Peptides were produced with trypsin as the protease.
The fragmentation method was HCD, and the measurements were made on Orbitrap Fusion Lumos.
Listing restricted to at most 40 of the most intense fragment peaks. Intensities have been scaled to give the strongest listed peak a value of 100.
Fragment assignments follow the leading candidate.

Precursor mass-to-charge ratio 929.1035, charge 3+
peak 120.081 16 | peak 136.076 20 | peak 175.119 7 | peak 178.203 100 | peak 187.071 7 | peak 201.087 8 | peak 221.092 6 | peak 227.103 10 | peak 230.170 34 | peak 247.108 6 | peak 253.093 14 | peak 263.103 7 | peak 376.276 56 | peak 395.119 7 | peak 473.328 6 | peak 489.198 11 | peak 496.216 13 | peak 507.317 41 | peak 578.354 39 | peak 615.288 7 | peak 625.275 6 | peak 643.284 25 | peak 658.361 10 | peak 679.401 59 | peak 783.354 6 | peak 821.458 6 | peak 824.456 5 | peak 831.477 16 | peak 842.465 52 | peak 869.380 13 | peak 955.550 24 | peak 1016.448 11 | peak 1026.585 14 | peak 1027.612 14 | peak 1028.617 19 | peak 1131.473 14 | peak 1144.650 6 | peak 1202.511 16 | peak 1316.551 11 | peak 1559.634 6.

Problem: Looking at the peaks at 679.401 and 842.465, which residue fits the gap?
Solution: Observed 163.064, residue mass 163.063, matched to tyrosine (Y).

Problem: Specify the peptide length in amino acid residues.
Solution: It contains 23 residues.

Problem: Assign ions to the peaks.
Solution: y(1) 376.276, y(2) 507.317, y(3) 578.354, y(4) 679.401, y(5) 842.465, y(6) 955.550, y(7) 1026.585, b(5) 496.216, b(6) 643.284, b(8) 869.380, b(9) 1016.448, b(10) 1131.473, b(11) 1202.511, b(12) 1316.551, b(14) 1559.634, y(5)-H2O 824.456, b(6)-H2O 625.275, a(6) 615.288, int. DA 187.071, int. AE 201.087, int. PE 227.103, int. HD 253.093, int. DF 263.103, int. DFPE 489.198, F immonium 120.081, Y immonium 136.076, whole tag 230.170

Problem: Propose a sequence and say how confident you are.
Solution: GSVHDFPEFDANQDAEALYTAMK[+229.1629]
How sure: 99%

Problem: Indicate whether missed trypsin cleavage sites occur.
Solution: Zero missed sites.

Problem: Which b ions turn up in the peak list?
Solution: b5, b6, b8, b9, b10, b11, b12 and b14.

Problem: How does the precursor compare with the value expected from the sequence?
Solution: Theoretical m/z 929.1041; mass error -0.6 ppm.

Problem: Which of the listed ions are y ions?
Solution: y1, y2, y3, y4, y5, y6 and y7.